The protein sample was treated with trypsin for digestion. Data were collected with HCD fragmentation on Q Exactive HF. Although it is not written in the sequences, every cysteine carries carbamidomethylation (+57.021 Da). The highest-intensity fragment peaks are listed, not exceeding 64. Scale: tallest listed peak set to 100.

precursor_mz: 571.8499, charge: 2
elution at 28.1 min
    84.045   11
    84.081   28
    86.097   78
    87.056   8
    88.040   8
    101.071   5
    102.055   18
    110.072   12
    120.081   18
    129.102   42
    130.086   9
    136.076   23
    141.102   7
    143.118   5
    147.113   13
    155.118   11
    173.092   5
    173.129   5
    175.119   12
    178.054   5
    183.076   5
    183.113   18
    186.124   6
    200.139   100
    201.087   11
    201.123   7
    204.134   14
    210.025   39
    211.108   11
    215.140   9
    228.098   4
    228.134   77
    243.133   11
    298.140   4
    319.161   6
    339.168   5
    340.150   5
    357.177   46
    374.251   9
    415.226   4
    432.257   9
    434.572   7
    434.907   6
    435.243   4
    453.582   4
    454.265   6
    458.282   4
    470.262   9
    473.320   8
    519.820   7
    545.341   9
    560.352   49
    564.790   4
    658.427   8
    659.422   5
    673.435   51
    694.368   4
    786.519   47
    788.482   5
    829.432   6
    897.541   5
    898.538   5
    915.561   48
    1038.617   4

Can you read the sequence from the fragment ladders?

Converting the precursor at m/z 571.8499 (2+) to neutral mass gives 1141.685 Da.

y series | from C-terminus | start H2O + H+ (19.018):
y1 147.113: +128.095 = K
y3 374.251: +227.138 = tentatively A + R, or L/I + N, or Q + V, order unknown
y4 473.320: +99.069 = V
y5 560.352: +87.032 = S
y6 673.435: +113.083 = L/I
y7 786.519: +113.084 = L/I
y8 915.561: +129.042 = E
From the final y ion to the whole peptide (MH+): 227.13 = tentatively A + R, or L/I + N, or Q + V, order unknown

Start at 1.007 (a proton) and follow the b series from the N-terminus:
b2 228.134: +227.127 = tentatively A + R, or L/I + N, or Q + V, order unknown
b3 357.177: +129.043 = E
b4 470.262: +113.085 = L/I

From these steps alone: {227.127}ELLSV{227.138}K. Read L as L or I.

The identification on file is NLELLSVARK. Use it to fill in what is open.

227.127: NL, 227.127 by calculation
227.138: AR, 227.138 by calculation
Total: 1141.682 Da calculated, 1141.685 Da from the precursor.

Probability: 0.99
Peak labels:
84.045 → Imm-E-18
84.081 → Imm-K-17
86.097 → Imm-L/I
87.056 → a1
102.055 → Imm-E
129.102 → y1-18
130.086 → y1-17
147.113 → y1
173.129 → int LS-28
183.113 → int LS-18
200.139 → a2
201.123 → int LS
211.108 → b2-17
215.140 → int LE-28
228.134 → b2
243.133 → int LE
339.168 → b3-18
340.150 → b3-17
357.177 → b3
374.251 → y3
458.282 → y8(2+)
470.262 → b4
473.320 → y4
560.352 → y5
673.435 → y6
786.519 → y7
898.538 → y8-17
915.561 → y8